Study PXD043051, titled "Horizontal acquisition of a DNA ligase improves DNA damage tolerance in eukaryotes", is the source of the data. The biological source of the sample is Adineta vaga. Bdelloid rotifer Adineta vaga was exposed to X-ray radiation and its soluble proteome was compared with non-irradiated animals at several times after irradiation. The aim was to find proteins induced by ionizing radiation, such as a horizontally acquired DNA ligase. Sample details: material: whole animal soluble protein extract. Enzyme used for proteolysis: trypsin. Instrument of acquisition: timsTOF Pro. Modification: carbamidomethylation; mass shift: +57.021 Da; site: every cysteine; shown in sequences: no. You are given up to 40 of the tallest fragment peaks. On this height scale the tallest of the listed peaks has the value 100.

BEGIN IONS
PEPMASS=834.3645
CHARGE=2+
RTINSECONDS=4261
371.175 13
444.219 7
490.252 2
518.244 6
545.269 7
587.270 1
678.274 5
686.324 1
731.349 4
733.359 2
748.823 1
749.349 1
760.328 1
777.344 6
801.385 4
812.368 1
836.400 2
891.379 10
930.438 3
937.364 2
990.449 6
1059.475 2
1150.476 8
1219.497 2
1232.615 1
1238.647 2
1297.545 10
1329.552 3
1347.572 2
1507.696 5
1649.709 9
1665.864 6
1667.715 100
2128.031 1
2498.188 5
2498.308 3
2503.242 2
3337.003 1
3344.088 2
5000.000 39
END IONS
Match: CPIFCVCWTPDGR
ID confidence: very strong, 99%
Close rivals: none found
Mods: only the fixed ones
Intensity explained: 66%
Cleavages seen: 8 of 12
Peak identities: 371.175 b3, 444.219 y4, 490.252 a4, 518.244 b4, 545.269 y5, 678.274 b5, 731.349 y6, 749.349 a6, 777.344 b6, 891.379 y7, 937.364 b7, 990.449 y8, 1150.476 y9, 1297.545 y10, 1507.696 y12, 1667.715 parent